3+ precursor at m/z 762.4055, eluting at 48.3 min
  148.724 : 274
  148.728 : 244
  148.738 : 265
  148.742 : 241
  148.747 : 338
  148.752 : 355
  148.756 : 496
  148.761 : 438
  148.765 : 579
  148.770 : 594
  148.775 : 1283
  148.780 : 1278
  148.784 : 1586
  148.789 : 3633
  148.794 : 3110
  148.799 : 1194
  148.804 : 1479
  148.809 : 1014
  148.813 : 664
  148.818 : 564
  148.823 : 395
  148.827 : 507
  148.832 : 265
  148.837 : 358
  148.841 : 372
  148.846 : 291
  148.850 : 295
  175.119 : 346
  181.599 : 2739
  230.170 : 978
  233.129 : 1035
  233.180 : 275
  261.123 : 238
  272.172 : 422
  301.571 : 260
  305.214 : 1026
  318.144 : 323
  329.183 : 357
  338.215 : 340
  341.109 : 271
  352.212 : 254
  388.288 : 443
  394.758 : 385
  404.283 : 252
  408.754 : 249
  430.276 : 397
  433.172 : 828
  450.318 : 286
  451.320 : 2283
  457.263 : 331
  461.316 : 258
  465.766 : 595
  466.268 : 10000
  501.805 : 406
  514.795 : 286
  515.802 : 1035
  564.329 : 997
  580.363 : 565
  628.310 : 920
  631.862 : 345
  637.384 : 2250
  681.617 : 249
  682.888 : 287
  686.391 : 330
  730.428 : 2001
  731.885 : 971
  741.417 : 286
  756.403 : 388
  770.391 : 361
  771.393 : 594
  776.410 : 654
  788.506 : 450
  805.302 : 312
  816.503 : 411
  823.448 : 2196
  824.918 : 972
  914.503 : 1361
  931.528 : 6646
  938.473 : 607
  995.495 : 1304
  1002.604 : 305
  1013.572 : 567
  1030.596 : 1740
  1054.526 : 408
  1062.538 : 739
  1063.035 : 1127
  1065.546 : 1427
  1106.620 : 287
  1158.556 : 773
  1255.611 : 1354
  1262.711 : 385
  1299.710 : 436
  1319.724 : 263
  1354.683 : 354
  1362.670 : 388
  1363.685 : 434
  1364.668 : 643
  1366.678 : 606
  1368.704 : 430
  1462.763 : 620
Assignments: {"451.320": "y1 +K(+304.21)", "580.363": "y2 +E", "637.384": "y3 +G", "823.448": "y5 +GE", "938.473": "y6 +D", "995.495": "y7 +G", "1158.556": "y8 +Y", "1255.611": "y9 +P", "628.310": "y9^2", "1354.683": "y10 +V", "461.316": "b1 +(+304.21)-R", "352.212": "b3^2 +NQ", "816.503": "b4 +L", "408.754": "b4^2", "931.528": "b5 +D", "466.268": "b5^2", "1030.596": "b6 +V", "515.802": "b6^2", "564.329": "b7^2 +P", "1462.763": "b10 +YGD", "731.885": "b10^2", "824.918": "b12^2 +GE", "686.391": "b3-17", "914.503": "b5-17", "457.263": "b5-18^2", "1013.572": "b6-17", "788.506": "a4", "1002.604": "a6", "756.403": "precursor-18^3", "233.129": "internal PY-28", "261.123": "internal PY", "318.144": "internal PYG", "433.172": "internal PYGD", "305.214": "intact tag"}
Putative peptide: (+304.21)-RNQLDVPYGDGEGEK(+304.21) (near certain)
Elemental formula: C86[13C]14H159N23[15N]4O33
Calculated monoisotopic mass: 2284.1945 Da
Precursor error: +0.1 ppm
Intensity explained: 50%
Bond coverage: 12 of 14
Protein: Kynurenine formamidase (Afmid, Q8K4H1)
Protein positions: 59-73
Observed mass: 2284.195 Da
Residues whose order the peaks leave open: N2-Q3, G11-E12

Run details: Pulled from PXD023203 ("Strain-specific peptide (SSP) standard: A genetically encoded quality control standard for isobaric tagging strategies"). Species: Mus musculus. Mouse liver proteins digested with trypsin, peptides labelled with TMTpro 16-plex, pooled 1:1 across channels, C18 SPE; Orbitrap Eclipse LC-MS with hrMS2, SPS-MS3 or RTS-MS3 acquisition, with or without FAIMS. Recorded for this sample: material: liver; mixed channels: liver from 8 mouse strains (129S1/SvImJ, A/J, C57BL/6J, CAST/EiJ, NOD/ShiLtJ, NZO/HlLtJ, PWK/PhJ, WSB/EiJ). Enzyme used for proteolysis: trypsin. Setup: Orbitrap Eclipse, HCD.